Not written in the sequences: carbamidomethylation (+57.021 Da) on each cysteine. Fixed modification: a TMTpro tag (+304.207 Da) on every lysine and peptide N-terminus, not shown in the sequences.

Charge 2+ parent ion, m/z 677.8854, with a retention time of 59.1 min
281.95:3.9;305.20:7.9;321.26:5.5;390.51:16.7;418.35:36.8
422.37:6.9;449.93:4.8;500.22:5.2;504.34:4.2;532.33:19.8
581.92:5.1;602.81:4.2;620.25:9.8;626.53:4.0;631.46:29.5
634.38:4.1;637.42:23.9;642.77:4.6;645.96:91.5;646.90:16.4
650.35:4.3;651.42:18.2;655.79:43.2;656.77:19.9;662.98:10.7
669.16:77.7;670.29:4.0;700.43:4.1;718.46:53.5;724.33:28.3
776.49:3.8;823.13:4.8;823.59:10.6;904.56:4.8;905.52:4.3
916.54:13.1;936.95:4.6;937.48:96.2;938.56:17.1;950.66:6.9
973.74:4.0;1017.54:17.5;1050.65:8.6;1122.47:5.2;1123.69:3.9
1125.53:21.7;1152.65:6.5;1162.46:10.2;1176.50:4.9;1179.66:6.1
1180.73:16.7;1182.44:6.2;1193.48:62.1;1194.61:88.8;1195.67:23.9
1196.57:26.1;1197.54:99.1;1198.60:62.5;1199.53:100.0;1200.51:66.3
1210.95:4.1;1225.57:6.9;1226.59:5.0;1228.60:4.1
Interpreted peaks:
* 637.42 = y_5+
* 724.33 = y_6+ +S
* 823.59 = y_7+ +V
* 937.48 = y_8+ +N
* 418.35 = b_1+ +I
* 532.33 = b_2+ +N
* 631.46 = b_3+ +V
* 718.46 = b_4+ +S
* 916.54 = b_6+ +PT
* 1017.54 = b_7+ +T
* 1180.73 = b_8+ +Y
* 321.26 = y_2-NH3+
* 620.25 = y_5-NH3+
* 700.43 = b_4-H2O+
* 504.34 = a_2+
* 1152.65 = a_8+
* 669.16 = prec-H2O++
* 938.56 = y_8+ isotope
Proposed peptides:
- INVSPTTYR (99%)
Modifications: only the fixed ones
Formula: C54[13C]7H100N14[15N]2O18
Calculated mass: 1353.7577 Da
Backbone bonds with an ion: 7 of 8
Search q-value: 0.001
Taxon: Mus musculus
Observed mass: 1353.756 Da
Stretches of unproven order: P5-T6

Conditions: Species: Mus musculus. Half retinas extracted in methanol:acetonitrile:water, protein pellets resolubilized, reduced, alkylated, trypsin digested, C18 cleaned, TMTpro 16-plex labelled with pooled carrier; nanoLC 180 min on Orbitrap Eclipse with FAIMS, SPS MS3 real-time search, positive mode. Conditions of this sample: material: retina; mixed conditions: nine mouse strains at 4, 12 and 18 months, both sexes, plus pooled carrier channel. Proteins were cut into peptides with trypsin. Peptides were fragmented with CID and the spectra were recorded on Orbitrap Eclipse. Fragment masses are of low resolution, good to about 0.5 m/z.